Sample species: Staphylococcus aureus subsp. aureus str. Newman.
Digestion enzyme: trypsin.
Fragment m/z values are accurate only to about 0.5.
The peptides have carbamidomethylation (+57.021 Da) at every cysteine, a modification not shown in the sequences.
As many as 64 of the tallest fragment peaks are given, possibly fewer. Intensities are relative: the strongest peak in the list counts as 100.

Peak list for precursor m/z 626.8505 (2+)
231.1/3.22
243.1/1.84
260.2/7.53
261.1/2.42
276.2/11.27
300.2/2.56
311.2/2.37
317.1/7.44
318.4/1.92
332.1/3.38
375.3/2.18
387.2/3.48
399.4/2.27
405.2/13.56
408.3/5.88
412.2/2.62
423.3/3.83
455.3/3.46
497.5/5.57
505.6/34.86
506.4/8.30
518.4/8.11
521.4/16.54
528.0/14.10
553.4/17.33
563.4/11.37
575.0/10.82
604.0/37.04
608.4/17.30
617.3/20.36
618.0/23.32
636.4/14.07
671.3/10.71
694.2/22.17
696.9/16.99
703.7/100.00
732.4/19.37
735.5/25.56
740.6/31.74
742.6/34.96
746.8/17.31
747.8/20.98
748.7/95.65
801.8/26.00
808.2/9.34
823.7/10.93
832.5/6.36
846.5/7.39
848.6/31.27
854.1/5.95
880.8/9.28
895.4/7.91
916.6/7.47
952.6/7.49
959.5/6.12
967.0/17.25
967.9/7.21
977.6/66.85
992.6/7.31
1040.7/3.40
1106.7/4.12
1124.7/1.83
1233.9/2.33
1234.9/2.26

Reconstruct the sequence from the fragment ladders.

At charge 2+, a precursor m/z of 626.8505 gives a neutral mass of 1251.686 Da.

y series, reading in from the C-terminus, initial value water plus a proton (19.018):
y2 261.1: +242.1 = a gap (could be E + L/I, or K/Q + N, in either order)
y3 408.3: +147.2 = F
y4 521.4: +113.1 = L/I
y5 636.4: +115.0 = D
y6 735.5: +99.1 = V
y7 848.6: +113.1 = L/I
y8 977.6: +129.0 = E
Between the last y ion and the whole peptide (MH+): 275.1 = a gap (could be C(+57.02) + D, or F + K/Q, or K/Q + M(+15.99), in either order)

The b-ion series, read from the N-terminus, with a start of 1.007 (one proton):
b2 276.2: +275.2 = a gap (could be C(+57.02) + D, or F + K/Q, or K/Q + M(+15.99), in either order)
b3 405.2: +129.0 = E
b4 518.4: +113.2 = L/I
b5 617.3: +98.9 = V
b6 732.4: +115.1 = D
b8 992.6: +260.2 = a gap (could be E + M, or F + L/I, or L/I + M(+15.99), or P + Y, in either order)
b9 1106.7: +114.1 = N
Interval from the last b ion to the full peptide (MH+ less H2O): 128.0 = K/Q

Together the steps give (275.2 Da)ELVDLFN(K/Q), with each open stretch written as its mass. Read L as L or I.

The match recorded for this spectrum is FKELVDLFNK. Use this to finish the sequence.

Gap 275.2 -> FK (275.163)
Calculated mass 1251.686 Da; observed 1251.686 Da.

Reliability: secure, 99%
Peak identities: y8 at 977.6 | y7 at 848.6 | y6 at 735.5 | precursor-H2O++ at 618.0 | b5 at 617.3 | b6 at 732.4 | y9++ at 553.4 | y4 at 521.4 | y5 at 636.4 | b3 at 405.2 | b2 at 276.2 | b4 at 518.4 | b8 at 992.6 | y8-H2O at 959.5 | y3 at 408.3 | b9 at 1106.7 | b7++ at 423.3 | b3-H2O at 387.2 | y2 at 261.1 | y2-H2O at 243.1